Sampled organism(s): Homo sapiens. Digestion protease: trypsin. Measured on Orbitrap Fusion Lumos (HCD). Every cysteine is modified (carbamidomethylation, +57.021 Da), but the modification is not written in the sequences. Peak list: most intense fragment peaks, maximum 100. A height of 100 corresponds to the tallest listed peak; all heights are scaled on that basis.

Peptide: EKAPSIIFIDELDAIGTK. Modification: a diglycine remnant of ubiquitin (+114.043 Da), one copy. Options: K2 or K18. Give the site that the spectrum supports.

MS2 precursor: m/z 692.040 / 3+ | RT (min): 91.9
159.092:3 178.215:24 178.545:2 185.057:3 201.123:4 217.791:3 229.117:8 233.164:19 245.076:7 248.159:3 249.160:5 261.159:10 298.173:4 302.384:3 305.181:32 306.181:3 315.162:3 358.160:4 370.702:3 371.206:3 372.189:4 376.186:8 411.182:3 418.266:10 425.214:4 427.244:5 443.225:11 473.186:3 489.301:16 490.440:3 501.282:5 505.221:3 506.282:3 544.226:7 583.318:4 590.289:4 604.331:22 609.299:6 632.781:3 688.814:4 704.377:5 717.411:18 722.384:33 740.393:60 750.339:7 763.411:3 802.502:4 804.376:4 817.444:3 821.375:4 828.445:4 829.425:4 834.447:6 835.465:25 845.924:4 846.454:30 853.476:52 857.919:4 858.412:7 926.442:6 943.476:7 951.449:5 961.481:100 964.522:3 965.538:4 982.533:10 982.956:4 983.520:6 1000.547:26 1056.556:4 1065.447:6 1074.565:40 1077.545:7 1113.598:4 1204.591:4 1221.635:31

The site of modification is K2; the peptide is EK(gg)APSIIFIDELDAIGTK. There is a fit between b6 at 740.393, b7 at 853.476 and y9 at 961.481 and K2, and none between b6 at 740.393, b7 at 853.476 and y9 at 961.481 and K18.

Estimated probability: 99%
Labelled peaks: 201.12 is y4-NH3(2+), 229.12 is ID internal, 233.16 is IF-CO internal, 245.08 is DE internal, 248.16 is y2, 261.16 is IF internal, 298.17 is PSI internal, 305.18 is y3, 358.16 is IDE internal, 370.70 is b6(2+), 372.19 is b2, 376.19 is FID internal, 418.27 is y4, 425.21 is b3-H2O, 427.24 is b7(2+), 443.23 is b3, 473.19 is DELD internal, 489.30 is y5, 604.33 is y6, 609.30 is b5-H2O, 717.41 is y7, 722.38 is b6-H2O, 740.39 is b6, 828.45 is y8-H2O, 829.43 is y8-NH3, 835.47 is b7-H2O, 846.45 is y8, 853.48 is b7, 943.48 is y9-H2O, 961.48 is y9, 982.53 is b8-H2O, 983.52 is b8-NH3, 1000.55 is b8, 1056.56 is y10-H2O, 1074.57 is y10, 1221.64 is y11